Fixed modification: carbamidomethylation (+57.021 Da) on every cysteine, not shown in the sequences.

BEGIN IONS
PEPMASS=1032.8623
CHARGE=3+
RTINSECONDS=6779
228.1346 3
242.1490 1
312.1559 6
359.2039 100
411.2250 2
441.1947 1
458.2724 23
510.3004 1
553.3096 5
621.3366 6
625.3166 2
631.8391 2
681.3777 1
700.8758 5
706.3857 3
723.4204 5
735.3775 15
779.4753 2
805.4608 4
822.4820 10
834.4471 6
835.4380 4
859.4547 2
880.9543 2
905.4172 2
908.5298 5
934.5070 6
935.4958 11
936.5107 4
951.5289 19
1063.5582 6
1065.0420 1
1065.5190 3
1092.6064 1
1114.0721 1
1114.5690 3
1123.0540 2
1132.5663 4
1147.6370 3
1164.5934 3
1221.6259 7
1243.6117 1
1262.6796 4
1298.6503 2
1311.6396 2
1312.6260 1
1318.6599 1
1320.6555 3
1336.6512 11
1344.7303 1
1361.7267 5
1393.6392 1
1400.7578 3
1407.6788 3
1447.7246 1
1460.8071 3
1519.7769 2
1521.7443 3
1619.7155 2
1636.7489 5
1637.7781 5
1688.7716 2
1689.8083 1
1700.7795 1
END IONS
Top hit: (carb)-VQGPKGLVEPVDVVDNADGTQTVNYVPSR 0.98
Mods: carbamylation on the N-terminus; Elemental formula: C133H214N38O47; Monoisotopic mass: 3095.5524 Da; Precursor mass error: +4.1 ppm; Matched intensity: 81%; Bond coverage: 20 of 28; Source protein: Filamin-A (FLNA, P21333); Protein positions: 1487-1515; Species: Homo sapiens; Observed mass: 3095.565 Da; Stretches of unproven order: V1-K5, G6-L7, P10-V11, P27-R29
Peak labels:
359.2039	y3+
458.2724	y4+
621.3366	y5+
735.3775	y6+
834.4471	y7+
935.4958	y8+
1063.5582	y9+
1164.5934	y10+
1221.6259	y11+
1336.6512	y12+
1407.6788	y13+
1521.7443	y14+
1636.7489	y15+
553.3096	b5+
723.4204	b7+
822.4820	b8+
951.5289	b9+
1147.6370	b11+
1262.6796	b12+
631.8391	b12++
1361.7267	b13+
681.3777	b13++
1460.8071	b14+
880.9543	b17++
1318.6599	y12-H2O+
1619.7155	y15-NH3+
706.3857	b7-NH3+
805.4608	b8-NH3+
934.5070	b9-NH3+
1344.7303	b13-NH3+
1123.0540	b22-H2O++
1311.6396	b25-NH3++
312.1559	internal PVD
411.2250	internal PVDV
441.1947	internal EPVD
625.3166	internal PVDVVD

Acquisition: In terms of species, the sample is from Homo sapiens. Recorded for this sample: material: glioblastoma cell line cells. The technique used to fragment the peptides was HCD.